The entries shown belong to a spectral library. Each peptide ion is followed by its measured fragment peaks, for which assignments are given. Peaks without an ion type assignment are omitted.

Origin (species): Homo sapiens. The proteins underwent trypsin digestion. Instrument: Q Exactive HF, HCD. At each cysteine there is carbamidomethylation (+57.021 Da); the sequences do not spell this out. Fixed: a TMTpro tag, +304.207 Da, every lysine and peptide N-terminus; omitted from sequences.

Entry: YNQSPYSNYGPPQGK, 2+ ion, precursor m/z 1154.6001
<pre>
mz:155.082, ab:4, ann:GP internal
mz:305.215, ab:27, ann:tag ion
mz:323.172, ab:6, ann:PPQ internal
mz:440.283, ab:19, ann:a1
mz:451.321, ab:27, ann:y1
mz:468.279, ab:41, ann:b1
mz:508.342, ab:61, ann:y2
mz:554.327, ab:6, ann:a2
mz:582.322, ab:29, ann:b2
mz:619.375, ab:8, ann:y3-NH3
mz:636.402, ab:8, ann:y3
mz:682.385, ab:13, ann:a3
mz:710.381, ab:47, ann:b3
mz:733.456, ab:36, ann:y4
mz:769.418, ab:18, ann:a4
mz:779.403, ab:9, ann:b4-H2O
mz:780.386, ab:6, ann:b4-NH3
mz:797.413, ab:65, ann:b4
mz:830.507, ab:100, ann:y5
mz:870.506, ab:5, ann:y6-NH3
mz:887.529, ab:67, ann:y6
mz:1029.531, ab:5, ann:a6
mz:1030.535, ab:6, ann:a6 isotope
mz:1050.592, ab:18, ann:y7
mz:1057.528, ab:10, ann:b6
mz:1058.531, ab:10, ann:b6 isotope
mz:1144.564, ab:7, ann:b7
mz:1145.562, ab:8, ann:b7 isotope
mz:1164.636, ab:6, ann:y8
mz:1251.670, ab:8, ann:y9
mz:1252.668, ab:9, ann:y9 isotope
mz:1258.604, ab:12, ann:b8
mz:1259.608, ab:15, ann:b8 isotope
mz:1421.668, ab:7, ann:b9
mz:1461.668, ab:4, ann:b10-NH3
mz:1478.690, ab:10, ann:b10
mz:1511.786, ab:8, ann:y11
</pre>
Posterior probability: 99%

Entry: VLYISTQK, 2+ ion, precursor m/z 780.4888
<pre>
mz:136.076, ab:3, ann:imm Y
mz:277.155, ab:4, ann:LY internal
mz:305.215, ab:43, ann:tag ion
mz:376.288, ab:46, ann:a1
mz:404.283, ab:100, ann:b1
mz:451.321, ab:43, ann:y1
mz:489.374, ab:3, ann:a2
mz:517.368, ab:62, ann:b2
mz:562.351, ab:6, ann:y2-NH3
mz:579.380, ab:21, ann:y2
mz:652.437, ab:14, ann:a3
mz:662.420, ab:3, ann:b3-H2O
mz:680.430, ab:91, ann:b3
mz:749.452, ab:4, ann:y4-H2O
mz:765.522, ab:6, ann:a4
mz:767.460, ab:59, ann:y4
mz:793.516, ab:36, ann:b4
mz:862.538, ab:5, ann:b5-H2O
mz:880.546, ab:40, ann:b5
mz:963.588, ab:9, ann:b6-H2O
mz:981.594, ab:5, ann:b6
mz:1043.606, ab:20, ann:y6
mz:1091.647, ab:4, ann:b7-H2O
mz:1092.646, ab:4, ann:b7-H2O isotope
mz:1109.652, ab:7, ann:b7
mz:1156.691, ab:21, ann:y7
</pre>
Posterior probability: 99%